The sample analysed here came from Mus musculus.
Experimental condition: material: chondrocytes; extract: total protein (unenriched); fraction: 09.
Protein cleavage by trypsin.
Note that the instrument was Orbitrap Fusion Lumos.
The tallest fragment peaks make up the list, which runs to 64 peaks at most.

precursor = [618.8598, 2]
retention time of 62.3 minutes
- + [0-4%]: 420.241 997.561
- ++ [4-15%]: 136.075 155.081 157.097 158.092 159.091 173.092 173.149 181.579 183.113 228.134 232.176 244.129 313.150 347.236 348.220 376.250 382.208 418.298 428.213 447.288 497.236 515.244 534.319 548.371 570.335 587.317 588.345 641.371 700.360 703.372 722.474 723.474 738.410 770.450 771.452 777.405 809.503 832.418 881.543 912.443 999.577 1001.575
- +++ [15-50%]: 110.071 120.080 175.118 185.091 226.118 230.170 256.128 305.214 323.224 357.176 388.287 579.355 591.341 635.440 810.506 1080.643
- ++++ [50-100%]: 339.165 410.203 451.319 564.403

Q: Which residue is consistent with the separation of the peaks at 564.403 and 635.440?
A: Observed difference: 71.037. Matching residue: alanine (A). Residue mass: 71.037.

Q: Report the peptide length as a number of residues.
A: 10 amino acid residues.

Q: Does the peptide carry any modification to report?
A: Reportable modification: yes; acetylation on the N-terminus and a TMTpro tag on K10.

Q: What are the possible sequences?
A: {"(+42.01)-AAATASSALK(+304.21)": 0.99}

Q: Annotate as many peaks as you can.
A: 155.081 (internal AT-H2O), 157.097 (a2), 173.092 (internal AT), 185.091 (b2), 226.118 (internal AAT-H2O), 228.134 (a3), 244.129 (internal AAT), 256.128 (b3), 305.214 (intact tag), 339.165 (b4-H2O), 357.176 (b4), 410.203 (b5-H2O), 428.213 (b5), 451.319 (y1), 497.236 (b6-H2O), 515.244 (b6), 564.403 (y2), 635.440 (y3), 722.474 (y4), 809.503 (y5)

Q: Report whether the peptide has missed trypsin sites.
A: No missed cleavages.

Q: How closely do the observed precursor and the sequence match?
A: Computed m/z 618.8596, giving +0.4 ppm error.